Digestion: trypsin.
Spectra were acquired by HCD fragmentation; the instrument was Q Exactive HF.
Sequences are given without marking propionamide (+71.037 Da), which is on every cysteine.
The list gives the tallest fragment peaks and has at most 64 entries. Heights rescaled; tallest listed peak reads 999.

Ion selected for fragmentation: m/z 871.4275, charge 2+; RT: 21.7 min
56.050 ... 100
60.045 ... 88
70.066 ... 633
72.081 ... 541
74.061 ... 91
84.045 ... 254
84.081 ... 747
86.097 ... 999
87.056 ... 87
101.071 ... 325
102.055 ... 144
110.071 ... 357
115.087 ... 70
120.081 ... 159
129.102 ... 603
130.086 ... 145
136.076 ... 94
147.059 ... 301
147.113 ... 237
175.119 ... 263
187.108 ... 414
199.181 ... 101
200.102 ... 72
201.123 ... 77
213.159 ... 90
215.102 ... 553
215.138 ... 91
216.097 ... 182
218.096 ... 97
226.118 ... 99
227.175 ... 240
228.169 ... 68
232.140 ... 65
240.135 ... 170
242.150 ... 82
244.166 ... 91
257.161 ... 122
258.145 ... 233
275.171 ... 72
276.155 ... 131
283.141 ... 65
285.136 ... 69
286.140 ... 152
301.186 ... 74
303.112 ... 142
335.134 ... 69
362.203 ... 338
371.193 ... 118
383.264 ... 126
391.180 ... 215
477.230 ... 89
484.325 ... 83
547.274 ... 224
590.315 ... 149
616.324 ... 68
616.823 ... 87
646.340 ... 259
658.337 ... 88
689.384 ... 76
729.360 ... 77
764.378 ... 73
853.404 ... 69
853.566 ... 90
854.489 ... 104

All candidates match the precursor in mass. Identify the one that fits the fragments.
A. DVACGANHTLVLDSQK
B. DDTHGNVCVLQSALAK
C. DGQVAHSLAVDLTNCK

A, DVACGANHTLVLDSQK.

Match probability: 0.99
Interpreted peaks:
147.11	y1
275.17	y2
362.20	y3
477.23	y4
590.32	y5
689.38	y6
764.38	y14++
215.10	b2
286.14	b3
129.10	y1-H2O
130.09	y1-NH3
257.16	y2-H2O
187.11	a2
258.15	a3
303.11	int ACG
60.05	S immonium
72.08	V immonium
74.06	T immonium
84.05	Q-NH3 immonium
84.08	K-NH3 immonium
86.10	L/I immonium
87.06	N immonium
101.07	Q immonium
110.07	H immonium